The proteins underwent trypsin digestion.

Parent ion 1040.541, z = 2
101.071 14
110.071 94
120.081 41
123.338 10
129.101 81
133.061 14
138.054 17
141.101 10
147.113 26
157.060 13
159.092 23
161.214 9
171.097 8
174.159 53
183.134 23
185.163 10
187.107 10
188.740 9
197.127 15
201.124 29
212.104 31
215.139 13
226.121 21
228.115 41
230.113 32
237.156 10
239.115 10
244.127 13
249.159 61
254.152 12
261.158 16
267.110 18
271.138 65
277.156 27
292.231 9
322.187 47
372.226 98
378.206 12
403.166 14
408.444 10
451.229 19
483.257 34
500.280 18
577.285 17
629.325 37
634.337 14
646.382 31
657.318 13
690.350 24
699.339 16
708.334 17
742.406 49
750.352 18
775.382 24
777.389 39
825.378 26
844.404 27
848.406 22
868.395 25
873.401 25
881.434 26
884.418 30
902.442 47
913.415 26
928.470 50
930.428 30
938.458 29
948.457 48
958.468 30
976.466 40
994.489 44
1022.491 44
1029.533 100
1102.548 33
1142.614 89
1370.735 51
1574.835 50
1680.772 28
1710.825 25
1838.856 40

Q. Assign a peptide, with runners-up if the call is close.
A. LYTQGFDILTWLEQPQK
P(correct): 99%

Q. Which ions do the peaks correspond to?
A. 147.113 (y1 +K); 372.226 (y3 +PQ); 500.280 (y4 +Q); 629.325 (y5 +E); 742.406 (y6 +L); 1029.533 (y8 +TW); 1142.614 (y9 +L); 1370.735 (y11 +DI); 1574.835 (y13 +GF); 277.156 (b2 +LY); 378.206 (b3 +T); 825.378 (b7); 938.458 (b8 +I); 129.101 (y1-H2O); 483.257 (y4-NH3); 249.159 (a2); 101.071 (imm(Q)); 120.081 (imm(F)); 159.092 (imm(W))

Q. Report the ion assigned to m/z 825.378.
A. Peak at m/z 825.378, assigned b7: the first 7 residues (LYTQGFD), charge 1+.

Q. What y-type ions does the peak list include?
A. y1, y3, y4, y5, y6, y8, y9, y11 and y13.